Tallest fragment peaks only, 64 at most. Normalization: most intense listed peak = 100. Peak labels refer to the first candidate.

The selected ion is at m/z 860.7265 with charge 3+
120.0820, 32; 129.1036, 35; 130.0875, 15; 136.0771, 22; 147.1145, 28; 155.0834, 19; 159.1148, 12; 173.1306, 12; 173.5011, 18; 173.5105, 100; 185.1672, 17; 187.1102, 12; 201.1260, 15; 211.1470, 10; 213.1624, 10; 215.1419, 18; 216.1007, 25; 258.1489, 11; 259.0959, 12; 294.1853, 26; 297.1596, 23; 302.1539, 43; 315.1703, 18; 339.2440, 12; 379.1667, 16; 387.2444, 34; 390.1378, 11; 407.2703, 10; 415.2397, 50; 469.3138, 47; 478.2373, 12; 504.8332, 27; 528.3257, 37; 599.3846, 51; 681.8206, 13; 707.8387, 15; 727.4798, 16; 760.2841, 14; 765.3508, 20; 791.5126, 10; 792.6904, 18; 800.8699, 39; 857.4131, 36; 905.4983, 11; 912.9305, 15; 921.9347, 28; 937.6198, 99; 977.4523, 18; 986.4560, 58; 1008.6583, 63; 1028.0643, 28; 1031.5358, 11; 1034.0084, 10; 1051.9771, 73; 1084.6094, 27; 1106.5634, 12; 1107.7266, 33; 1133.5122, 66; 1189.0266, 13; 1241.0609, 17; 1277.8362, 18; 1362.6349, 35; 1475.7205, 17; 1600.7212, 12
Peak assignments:
y1	147.1145
y2	294.1853
y3	407.2703
y11^2	707.8387
y12^2	765.3508
y13	1600.7212
y13^2	800.8699
y14^2	857.4131
y15^2	921.9347
y16^2	986.4560
y17^2	1051.9771
y18^2	1133.5122
y20^2	1241.0609
b2	187.1102
b3	315.1703
b4	478.2373
y1-H2O	129.1036
y1-NH3	130.0875
y15-H2O^2	912.9305
y16-H2O^2	977.4523
y19-NH3^2	1189.0266
b3-H2O	297.1596
a2	159.1148
int(SQY)	379.1667
int(MEE)	390.1378
F immonium	120.0820
Y immonium	136.0771
First choice: VSQYMEELADDDEERFSELFK - 99%
Modifications: none
Precursor mass error: +7.9 ppm
Bonds covered: 13 of 20
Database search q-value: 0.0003
From protein: Large ribosomal subunit protein uL18 (RPL5, P26321)
Species: Saccharomyces cerevisiae
Order not shown by the fragments: D11-E18

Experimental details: Sample organism: Saccharomyces cerevisiae. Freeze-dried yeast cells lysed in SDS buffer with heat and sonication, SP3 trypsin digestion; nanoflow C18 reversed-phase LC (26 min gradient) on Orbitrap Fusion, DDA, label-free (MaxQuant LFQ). The sample: method: nano C18 LC, Orbitrap Fusion DDA, label-free. The peptides come from proteins digested with trypsin. The experiment used HCD for fragmentation.